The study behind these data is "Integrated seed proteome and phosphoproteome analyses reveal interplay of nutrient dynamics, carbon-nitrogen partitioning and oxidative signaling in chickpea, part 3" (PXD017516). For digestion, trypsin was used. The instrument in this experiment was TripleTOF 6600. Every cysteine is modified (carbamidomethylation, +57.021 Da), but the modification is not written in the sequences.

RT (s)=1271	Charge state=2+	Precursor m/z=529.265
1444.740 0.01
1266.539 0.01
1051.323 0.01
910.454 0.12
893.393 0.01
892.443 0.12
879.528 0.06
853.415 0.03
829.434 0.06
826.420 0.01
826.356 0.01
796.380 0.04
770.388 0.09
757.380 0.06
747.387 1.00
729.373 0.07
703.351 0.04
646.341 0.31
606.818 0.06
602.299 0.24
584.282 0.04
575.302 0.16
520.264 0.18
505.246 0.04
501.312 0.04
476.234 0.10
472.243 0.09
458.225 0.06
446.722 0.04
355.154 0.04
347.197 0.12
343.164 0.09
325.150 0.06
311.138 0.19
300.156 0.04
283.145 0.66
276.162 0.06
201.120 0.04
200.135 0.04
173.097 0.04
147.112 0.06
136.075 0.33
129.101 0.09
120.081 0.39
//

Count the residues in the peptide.
Length: 9 residues.

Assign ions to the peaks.
y1 +K 147.11, y3 +AE 347.20, y4 +E 476.23, y5 +V 575.30, y6 +A 646.34, y7 +T 747.39, y8 +Y 910.45, b2 +FY 311.14, y1-H2O 129.10, y4-H2O 458.23, y7-H2O 729.37, y8-H2O 892.44, y8-H2O 2+ 446.72, b8-H2O 893.39, a2 283.15, p-H2O 2+ 520.26, int(AVE) 300.16, immonium F 120.08, immonium Y 136.08

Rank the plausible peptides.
{"FYTAVEAEK": "99%"}